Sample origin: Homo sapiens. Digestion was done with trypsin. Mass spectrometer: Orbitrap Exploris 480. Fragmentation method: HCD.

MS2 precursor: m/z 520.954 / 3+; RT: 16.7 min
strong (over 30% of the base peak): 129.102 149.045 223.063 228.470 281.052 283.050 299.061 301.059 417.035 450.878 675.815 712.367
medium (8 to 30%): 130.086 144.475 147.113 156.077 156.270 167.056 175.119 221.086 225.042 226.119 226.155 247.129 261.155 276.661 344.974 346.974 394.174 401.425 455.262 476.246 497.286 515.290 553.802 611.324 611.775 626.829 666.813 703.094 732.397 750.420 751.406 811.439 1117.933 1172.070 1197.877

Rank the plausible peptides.
KPQTPPTVTNHVGGK [high, 99%]

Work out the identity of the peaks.
mz,ion
129.102,y1-H2O
130.086,y1-NH3
147.113,y1
226.155,b2
261.155,y3
276.661,b5++
455.262,b4
497.286,y5
553.802,y11++
611.324,y6
712.367,y7
732.397,b7-H2O
750.420,b7
811.439,y8

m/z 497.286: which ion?
mz=497.286; ion=y5; description=the last 5 residues (HVGGK), charge 1+

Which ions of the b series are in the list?
b2, b4, b5 and b7.

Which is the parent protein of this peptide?
Integrator complex subunit 6-like (INTS6L, Q5JSJ4), residues 633 to 647.

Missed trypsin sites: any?
Missed cleavages: none.